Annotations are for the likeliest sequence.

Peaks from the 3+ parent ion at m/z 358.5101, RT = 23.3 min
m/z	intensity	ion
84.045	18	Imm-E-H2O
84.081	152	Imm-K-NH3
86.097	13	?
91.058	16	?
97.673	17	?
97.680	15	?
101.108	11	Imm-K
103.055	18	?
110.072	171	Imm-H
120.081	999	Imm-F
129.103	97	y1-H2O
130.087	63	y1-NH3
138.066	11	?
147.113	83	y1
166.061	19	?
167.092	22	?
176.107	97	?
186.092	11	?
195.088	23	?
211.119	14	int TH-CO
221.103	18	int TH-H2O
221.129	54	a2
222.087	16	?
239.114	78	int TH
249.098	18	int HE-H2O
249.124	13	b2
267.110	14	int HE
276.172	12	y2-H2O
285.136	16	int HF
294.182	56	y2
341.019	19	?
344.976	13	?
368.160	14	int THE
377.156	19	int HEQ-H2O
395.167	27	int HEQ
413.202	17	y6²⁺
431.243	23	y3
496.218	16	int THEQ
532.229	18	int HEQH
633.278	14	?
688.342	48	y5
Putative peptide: FTHEQHFK - very high, 99%
Formula: C50H68N14O13 | Monoisotopic mass: 1072.5090 Da | Precursor mass error: -0.5 ppm | Cleavages seen: 5 of 7 | Species: Leishmania tarentolae | Residues the ladder does not order: F1-T2, E4-Q5

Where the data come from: The study covers Leishmania tarentolae and Trypanosoma cruzi cruzi. Protein digestion was performed with trypsin. Fragment spectra were generated by HCD and measured on Q Exactive.